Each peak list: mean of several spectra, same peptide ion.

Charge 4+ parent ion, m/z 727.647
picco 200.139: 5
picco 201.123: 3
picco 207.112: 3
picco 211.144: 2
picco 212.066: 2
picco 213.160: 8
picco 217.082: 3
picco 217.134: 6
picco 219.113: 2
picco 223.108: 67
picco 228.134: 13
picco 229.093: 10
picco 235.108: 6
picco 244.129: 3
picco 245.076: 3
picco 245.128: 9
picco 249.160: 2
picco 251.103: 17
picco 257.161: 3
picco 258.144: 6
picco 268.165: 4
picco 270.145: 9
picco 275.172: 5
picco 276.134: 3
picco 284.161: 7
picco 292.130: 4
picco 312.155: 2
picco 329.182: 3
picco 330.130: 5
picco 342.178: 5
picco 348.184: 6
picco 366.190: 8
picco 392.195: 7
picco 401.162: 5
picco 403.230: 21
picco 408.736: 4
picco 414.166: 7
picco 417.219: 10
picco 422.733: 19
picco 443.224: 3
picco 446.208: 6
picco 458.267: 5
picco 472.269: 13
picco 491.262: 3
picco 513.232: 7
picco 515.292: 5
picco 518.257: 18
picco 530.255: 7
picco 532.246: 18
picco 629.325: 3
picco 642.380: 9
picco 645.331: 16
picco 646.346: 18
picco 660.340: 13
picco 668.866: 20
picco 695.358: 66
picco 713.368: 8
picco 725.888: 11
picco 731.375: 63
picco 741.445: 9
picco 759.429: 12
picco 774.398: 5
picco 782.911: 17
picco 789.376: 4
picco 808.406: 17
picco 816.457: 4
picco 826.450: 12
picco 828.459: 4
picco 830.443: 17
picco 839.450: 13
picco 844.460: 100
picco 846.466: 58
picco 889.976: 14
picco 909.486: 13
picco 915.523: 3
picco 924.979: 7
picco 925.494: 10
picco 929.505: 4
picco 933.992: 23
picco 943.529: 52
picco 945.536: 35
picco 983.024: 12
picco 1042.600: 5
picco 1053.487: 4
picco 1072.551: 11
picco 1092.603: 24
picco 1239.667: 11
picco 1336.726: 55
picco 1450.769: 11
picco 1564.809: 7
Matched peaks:
mz,ion
275.172,y2 +QK
403.230,y4 +GA
518.257,y5 +D
646.346,y6 +K
759.429,y7 +L
846.466,y8 +S
945.536,y9 +V
1092.603,y10 +F
1239.667,y11 +F
1336.726,y12 +P
668.866,y12(2+)
1450.769,y13 +N
725.888,y13(2+)
1564.809,y14 +N
782.911,y14(2+)
839.450,y15(2+) +L
889.976,y16(2+) +T
983.024,y18(2+) +VS
446.208,b4
660.340,b6 +TI
731.375,b7 +A
366.190,b7(2+)
844.460,b8 +L
422.733,b8(2+)
943.529,b9 +V
472.269,b9(2+)
1042.600,b10 +V
257.161,y2-H2O
258.144,y2-NH3
329.182,y3-NH3
629.325,y6-NH3
828.459,y8-H2O
774.398,y14-NH3(2+)
830.443,y15-H2O(2+)
924.979,y17-NH3(2+)
713.368,b7-H2O
826.450,b8-H2O
816.457,a8
915.523,a9
200.139,int AK
201.123,int SL
213.160,int LV
217.082,int DT
217.134,int PF-CO
228.134,int LN
229.093,int NN
244.129,int KD
245.128,int PF
342.178,int LNN
392.195,int PFF
443.224,int TLNN
458.267,int KDTI
491.262,int PFFV
925.494,y17-NH3(2+) M+1
Best candidate: MAKDTIALVVSTLNNPFFVSLKDGAQK [0.99]
Modifications: none | Molecular formula: C131H215N33O39S | Theoretical neutral mass: 2906.5576 Da | Explained intensity: 68% | Protein: Ribose import binding protein RbsB (rbsB, P02925) | Residues: 24-50 | Stretches of unproven order: M1-D4, T5-I6, G24-A25, Q26-K27

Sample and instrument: The sample is from Escherichia coli. How were the ions fragmented? By HCD.